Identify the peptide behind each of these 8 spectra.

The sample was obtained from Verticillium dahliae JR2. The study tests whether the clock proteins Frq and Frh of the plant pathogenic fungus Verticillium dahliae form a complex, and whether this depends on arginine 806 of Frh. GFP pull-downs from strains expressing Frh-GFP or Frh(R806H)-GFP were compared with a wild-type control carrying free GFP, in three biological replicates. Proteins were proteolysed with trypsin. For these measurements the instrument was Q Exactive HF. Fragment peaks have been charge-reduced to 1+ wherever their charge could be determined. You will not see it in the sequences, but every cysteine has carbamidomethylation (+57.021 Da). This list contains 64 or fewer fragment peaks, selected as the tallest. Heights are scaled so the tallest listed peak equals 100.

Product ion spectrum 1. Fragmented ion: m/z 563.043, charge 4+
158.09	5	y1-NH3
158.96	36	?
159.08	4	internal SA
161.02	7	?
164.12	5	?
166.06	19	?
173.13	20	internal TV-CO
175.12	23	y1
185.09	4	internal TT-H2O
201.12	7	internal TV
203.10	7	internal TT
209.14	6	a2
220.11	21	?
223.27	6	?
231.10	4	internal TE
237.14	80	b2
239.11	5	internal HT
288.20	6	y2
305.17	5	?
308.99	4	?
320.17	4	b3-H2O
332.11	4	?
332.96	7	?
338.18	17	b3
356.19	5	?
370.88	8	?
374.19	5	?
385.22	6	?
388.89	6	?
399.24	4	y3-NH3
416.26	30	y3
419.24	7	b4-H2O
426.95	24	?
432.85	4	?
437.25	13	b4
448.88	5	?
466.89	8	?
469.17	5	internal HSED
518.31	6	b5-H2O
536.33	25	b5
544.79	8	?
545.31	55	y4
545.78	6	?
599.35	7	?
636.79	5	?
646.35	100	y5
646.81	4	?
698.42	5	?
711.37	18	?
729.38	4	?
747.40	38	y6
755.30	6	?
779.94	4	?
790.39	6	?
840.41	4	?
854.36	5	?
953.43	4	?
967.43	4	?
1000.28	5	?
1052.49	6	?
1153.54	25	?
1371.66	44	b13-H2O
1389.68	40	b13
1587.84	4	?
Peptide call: VHTVVVSAQHSEDITTEQLR
Confidence in the match: 0.99
Lower-ranked matches: none
Backbone bonds with an ion: 11 of 19
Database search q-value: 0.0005
Observed mass: 2248.143 Da

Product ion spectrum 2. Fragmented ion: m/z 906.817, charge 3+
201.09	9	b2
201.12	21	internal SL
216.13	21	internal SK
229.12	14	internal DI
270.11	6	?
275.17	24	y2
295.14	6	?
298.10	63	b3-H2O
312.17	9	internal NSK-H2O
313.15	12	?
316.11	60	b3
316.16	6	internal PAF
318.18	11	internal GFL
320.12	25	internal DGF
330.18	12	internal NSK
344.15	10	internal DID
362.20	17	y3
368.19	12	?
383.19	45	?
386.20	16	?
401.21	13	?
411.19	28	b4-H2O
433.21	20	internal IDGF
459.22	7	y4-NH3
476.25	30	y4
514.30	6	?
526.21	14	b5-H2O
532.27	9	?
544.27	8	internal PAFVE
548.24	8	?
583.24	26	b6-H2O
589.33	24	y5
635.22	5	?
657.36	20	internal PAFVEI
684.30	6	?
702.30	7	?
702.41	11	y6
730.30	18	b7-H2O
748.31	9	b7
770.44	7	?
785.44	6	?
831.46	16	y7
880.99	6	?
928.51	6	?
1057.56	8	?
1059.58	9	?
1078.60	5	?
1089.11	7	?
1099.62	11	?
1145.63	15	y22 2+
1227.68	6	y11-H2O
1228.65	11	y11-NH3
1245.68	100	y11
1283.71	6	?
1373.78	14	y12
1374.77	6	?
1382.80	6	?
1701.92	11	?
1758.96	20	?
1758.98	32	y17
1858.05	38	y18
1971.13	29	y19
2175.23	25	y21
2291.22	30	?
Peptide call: EADIDGFLVGGASLKPAFVEIINSKQ
Confidence in the match: 0.99
Lower-ranked matches: none
Backbone bonds with an ion: 15 of 25
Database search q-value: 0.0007
Observed mass: 2717.429 Da

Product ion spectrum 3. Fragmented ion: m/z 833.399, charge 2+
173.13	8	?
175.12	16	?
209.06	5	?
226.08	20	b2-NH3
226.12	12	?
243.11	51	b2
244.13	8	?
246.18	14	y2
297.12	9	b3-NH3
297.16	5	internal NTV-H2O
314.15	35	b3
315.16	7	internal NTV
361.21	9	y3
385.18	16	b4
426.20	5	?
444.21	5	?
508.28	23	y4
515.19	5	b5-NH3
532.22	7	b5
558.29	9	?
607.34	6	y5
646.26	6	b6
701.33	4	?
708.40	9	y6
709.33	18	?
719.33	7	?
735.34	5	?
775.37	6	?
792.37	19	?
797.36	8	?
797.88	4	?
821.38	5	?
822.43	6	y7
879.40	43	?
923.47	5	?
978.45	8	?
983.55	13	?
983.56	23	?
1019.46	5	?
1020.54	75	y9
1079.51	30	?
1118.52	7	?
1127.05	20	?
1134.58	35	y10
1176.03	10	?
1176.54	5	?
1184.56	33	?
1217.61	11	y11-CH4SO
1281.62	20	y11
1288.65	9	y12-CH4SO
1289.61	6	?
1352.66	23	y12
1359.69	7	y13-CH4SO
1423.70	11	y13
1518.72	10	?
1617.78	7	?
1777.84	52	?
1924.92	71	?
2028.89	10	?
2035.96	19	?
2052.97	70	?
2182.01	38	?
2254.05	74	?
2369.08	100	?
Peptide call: NQAAM[+15.9949]NPTNTVFDVK
Confidence in the match: 0.99
Lower-ranked matches: none
Backbone bonds with an ion: 11 of 14
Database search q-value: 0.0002
Observed mass: 1664.783 Da

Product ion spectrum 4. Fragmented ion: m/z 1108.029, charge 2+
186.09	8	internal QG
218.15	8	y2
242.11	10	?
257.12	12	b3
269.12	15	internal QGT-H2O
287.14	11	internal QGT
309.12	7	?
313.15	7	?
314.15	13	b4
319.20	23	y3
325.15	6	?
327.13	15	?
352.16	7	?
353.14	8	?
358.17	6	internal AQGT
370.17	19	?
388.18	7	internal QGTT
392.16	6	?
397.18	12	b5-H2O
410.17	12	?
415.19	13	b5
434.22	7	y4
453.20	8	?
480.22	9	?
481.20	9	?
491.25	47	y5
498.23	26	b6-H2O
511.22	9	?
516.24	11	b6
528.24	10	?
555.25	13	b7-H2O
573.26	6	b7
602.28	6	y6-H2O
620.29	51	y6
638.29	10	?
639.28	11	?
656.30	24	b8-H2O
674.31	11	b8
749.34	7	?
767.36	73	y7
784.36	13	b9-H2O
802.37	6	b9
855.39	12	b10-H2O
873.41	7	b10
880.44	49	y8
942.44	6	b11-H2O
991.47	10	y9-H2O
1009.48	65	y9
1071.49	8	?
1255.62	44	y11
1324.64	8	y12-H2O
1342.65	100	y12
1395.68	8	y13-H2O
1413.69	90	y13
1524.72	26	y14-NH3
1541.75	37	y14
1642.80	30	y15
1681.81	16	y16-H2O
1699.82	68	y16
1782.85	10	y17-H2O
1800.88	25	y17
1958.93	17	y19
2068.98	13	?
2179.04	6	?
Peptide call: GAQGTTGTQASFVELFEGDTAK
Confidence in the match: 0.99
Lower-ranked matches: none
Backbone bonds with an ion: 17 of 21
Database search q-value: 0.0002
Observed mass: 2214.043 Da

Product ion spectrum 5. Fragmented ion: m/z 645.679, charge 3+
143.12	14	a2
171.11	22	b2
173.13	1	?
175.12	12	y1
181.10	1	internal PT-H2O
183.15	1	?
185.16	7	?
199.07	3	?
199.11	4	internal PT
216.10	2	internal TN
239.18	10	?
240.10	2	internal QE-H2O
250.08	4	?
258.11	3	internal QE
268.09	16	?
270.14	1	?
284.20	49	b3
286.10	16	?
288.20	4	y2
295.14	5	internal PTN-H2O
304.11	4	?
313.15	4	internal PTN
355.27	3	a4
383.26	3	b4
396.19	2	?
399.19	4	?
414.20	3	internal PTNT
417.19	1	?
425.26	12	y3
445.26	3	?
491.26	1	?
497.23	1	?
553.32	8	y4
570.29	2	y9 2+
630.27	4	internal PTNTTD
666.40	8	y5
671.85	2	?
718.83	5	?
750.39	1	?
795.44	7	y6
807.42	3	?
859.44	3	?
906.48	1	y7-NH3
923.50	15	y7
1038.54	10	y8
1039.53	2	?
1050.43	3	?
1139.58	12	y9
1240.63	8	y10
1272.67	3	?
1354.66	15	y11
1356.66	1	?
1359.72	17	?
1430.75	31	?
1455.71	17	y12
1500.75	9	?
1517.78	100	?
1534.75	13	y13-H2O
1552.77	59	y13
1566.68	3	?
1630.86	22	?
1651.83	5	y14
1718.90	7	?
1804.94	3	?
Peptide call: GLLVPTNTTDQELQHLR
Confidence in the match: 0.99
Lower-ranked matches: none
Backbone bonds with an ion: 15 of 16
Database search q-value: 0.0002
Observed mass: 1934.015 Da

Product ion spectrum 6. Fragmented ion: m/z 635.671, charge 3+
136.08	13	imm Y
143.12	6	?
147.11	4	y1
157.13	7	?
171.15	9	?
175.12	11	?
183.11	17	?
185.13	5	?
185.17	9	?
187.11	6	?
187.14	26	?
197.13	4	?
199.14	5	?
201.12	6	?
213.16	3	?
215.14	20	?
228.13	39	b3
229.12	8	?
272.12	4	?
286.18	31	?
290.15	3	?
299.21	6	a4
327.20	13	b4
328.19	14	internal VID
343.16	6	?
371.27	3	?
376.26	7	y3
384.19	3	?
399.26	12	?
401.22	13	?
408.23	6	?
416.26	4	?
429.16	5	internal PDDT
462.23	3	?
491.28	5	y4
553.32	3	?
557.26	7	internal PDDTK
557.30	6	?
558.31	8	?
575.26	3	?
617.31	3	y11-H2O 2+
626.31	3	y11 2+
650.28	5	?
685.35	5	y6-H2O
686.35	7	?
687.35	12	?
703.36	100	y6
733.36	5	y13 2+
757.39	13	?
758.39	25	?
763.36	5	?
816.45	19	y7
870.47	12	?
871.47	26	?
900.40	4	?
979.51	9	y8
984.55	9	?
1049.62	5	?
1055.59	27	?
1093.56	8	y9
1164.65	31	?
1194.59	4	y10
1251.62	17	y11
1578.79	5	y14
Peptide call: GAVVIDVGTNYIPDDTKK
Confidence in the match: 0.99
Lower-ranked matches: none
Backbone bonds with an ion: 12 of 17
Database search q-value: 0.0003
Observed mass: 1903.991 Da

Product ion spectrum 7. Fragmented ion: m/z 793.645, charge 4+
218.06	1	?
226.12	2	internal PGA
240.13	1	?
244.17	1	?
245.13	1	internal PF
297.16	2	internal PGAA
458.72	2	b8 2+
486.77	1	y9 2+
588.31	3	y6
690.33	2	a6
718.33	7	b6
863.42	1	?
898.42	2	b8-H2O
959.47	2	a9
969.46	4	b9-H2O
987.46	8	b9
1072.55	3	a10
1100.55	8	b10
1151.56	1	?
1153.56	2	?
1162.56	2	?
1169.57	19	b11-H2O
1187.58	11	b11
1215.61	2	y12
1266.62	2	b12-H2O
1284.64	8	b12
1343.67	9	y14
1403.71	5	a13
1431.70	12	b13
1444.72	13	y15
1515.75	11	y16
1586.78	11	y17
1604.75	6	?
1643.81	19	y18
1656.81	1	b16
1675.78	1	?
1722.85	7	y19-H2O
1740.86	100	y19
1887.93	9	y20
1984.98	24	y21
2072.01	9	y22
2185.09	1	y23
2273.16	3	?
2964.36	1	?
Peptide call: VETHNHPTAISPFPGAATGAGGEIRDEGAVGR
Confidence in the match: 0.90
Lower-ranked matches: none
Backbone bonds with an ion: 15 of 31
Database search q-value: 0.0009
Observed mass: 3170.551 Da

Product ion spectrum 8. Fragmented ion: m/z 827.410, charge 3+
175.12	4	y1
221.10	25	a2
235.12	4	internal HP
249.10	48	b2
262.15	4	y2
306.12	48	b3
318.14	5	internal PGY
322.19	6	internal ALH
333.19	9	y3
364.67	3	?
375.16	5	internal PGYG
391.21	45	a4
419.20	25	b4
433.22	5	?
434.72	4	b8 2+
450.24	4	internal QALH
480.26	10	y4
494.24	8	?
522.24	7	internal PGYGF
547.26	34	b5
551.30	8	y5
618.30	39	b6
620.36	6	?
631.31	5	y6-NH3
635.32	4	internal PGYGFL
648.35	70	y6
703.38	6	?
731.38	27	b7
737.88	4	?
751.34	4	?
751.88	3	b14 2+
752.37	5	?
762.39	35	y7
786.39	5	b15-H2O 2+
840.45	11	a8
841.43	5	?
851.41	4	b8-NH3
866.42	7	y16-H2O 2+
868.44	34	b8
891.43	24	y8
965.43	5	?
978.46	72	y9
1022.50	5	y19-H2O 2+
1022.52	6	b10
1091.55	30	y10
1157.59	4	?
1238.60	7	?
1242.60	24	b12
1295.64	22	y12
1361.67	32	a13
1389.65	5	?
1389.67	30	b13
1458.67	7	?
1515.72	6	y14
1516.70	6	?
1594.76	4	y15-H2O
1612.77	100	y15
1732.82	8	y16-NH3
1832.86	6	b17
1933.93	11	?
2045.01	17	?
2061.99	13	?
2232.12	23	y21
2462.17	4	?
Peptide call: [-17.0265]-QHGIQALHPGYGFLSENPAFASR
Confidence in the match: 0.99
Lower-ranked matches: none
Backbone bonds with an ion: 21 of 22
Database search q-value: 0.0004
Observed mass: 2479.208 Da